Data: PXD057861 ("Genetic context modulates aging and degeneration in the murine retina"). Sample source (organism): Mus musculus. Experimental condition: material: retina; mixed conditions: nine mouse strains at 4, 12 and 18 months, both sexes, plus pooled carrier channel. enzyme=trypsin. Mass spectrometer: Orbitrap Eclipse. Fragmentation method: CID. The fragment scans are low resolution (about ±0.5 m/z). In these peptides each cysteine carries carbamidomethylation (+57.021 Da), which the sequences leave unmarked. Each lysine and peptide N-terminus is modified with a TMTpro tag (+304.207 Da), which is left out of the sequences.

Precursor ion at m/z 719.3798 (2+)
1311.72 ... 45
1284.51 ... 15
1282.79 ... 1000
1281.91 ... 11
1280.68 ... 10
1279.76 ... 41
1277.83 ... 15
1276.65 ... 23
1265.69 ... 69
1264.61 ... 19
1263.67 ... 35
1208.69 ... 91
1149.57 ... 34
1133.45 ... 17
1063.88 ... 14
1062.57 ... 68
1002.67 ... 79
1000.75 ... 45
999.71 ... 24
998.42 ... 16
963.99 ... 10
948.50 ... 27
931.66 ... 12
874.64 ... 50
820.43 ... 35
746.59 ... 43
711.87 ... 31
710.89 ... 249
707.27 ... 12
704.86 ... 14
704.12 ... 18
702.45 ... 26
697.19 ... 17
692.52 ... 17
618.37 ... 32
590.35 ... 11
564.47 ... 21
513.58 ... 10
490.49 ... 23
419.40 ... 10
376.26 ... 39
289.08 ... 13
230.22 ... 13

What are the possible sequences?
ANQQQQFNR
Certainty: very strong
Competing matches: nothing close

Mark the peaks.
1002.67 b6; 1062.57 y8; 874.64 b5; 746.59 b4; 376.26 b1; 1263.67 b8; 820.43 y6; 1149.57 b7; 618.37 b3; 948.50 y7; 490.49 b2; 564.47 y4; 1264.61 b8 iso1

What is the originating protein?
Spectrin alpha chain, non-erythrocytic 1 (Sptan1, P16546), residues 677 to 685.

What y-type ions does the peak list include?
y4, y6, y7 and y8.